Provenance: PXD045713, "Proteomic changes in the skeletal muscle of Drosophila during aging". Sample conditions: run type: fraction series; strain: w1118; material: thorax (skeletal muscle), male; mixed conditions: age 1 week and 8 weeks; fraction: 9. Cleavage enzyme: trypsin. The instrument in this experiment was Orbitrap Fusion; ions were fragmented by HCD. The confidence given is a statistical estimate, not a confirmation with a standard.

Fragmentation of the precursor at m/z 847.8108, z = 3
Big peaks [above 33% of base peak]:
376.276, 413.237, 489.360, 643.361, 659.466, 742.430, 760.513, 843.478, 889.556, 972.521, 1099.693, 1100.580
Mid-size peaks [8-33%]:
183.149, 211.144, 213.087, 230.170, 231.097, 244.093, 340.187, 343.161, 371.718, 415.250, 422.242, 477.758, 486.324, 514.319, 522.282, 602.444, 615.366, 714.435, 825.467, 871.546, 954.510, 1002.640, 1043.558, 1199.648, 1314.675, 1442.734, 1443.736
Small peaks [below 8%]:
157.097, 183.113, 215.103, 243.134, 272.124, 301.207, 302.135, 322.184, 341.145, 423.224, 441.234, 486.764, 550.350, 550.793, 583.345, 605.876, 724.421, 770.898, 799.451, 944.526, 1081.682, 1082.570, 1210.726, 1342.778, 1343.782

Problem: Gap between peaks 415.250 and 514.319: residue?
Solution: The gap is 99.069, which matches valine (V), residue mass 99.068.

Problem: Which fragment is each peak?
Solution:
ion	m/z
b4	643.361
y1	376.276
b5	742.430
y2	489.360
y5	760.513
y4	659.466
b9	1100.580
y8	1099.693
b7	972.521
b6	843.478
y6	889.556
b3	514.319
int(PL-28)	183.149
b8	1043.558
cleaved tag	230.170
int(PL)	211.144
y3	602.444
int(PLE)	340.187
b6-18	825.467
b2	415.250
b11	1314.675
int(DQ)	244.093
a3	486.324
y7	1002.640
y6-18	871.546
int(TE)	231.097
b12 13C	1443.736
int(NVE)	343.161
b7-18	954.510
b10	1199.648
b12	1442.734
a5	714.435
int(TE-18)	213.087
a4	615.366
b1	301.207
a7	944.526
y9-17	1210.726
int(PLET)	441.234
int(GVD)	272.124
int(LE)	243.134
int(GV)	157.097
y8-18	1081.682
y8^2+	550.350
y10 13C	1343.782
int(VD)	215.103
int(TEA)	302.135
y10	1342.778
b5-18	724.421
b9-18	1082.570
int(DQP)	341.145

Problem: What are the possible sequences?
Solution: [TMT6plex]-ANVEVTEAGVDQPLETGLLK[TMT6plex]
P(correct): 0.99

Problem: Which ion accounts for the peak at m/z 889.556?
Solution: The identity of the m/z 889.556 peak is y6: the last 6 residues (ETGLLK), charge 1+.

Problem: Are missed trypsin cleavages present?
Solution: Zero missed sites.

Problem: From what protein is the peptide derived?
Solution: Serpin, putative (Spn43Ab, Q9U5W8), residues 337 to 356.